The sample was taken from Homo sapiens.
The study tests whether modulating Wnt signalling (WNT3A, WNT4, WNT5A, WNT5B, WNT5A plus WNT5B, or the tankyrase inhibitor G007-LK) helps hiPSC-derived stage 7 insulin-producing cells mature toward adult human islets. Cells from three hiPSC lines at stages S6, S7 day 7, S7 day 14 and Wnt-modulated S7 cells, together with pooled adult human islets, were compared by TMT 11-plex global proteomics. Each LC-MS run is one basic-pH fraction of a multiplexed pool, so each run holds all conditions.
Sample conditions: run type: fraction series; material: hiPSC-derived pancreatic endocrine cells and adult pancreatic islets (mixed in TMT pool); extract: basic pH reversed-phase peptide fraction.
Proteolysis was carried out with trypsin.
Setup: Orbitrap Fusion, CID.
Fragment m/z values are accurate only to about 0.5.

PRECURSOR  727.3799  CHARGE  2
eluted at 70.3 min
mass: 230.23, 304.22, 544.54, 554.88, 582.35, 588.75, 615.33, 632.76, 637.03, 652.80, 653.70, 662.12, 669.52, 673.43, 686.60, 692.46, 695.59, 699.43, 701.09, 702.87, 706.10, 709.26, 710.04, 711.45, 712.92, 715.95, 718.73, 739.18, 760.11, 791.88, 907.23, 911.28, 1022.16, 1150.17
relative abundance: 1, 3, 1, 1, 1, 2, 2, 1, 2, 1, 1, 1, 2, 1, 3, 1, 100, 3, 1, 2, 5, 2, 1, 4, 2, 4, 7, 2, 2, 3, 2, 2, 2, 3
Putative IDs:
- (tmt)-TNVALMC(cam)M(ox)LR (0.30)
- (tmt)-TNVALM(ox)C(cam)MLR (0.30)
Positional isomers that this scan does not fully resolve.
Measured neutral mass: 1452.745 Da
Peak annotations, assuming the first:
711.45,b_5-NH3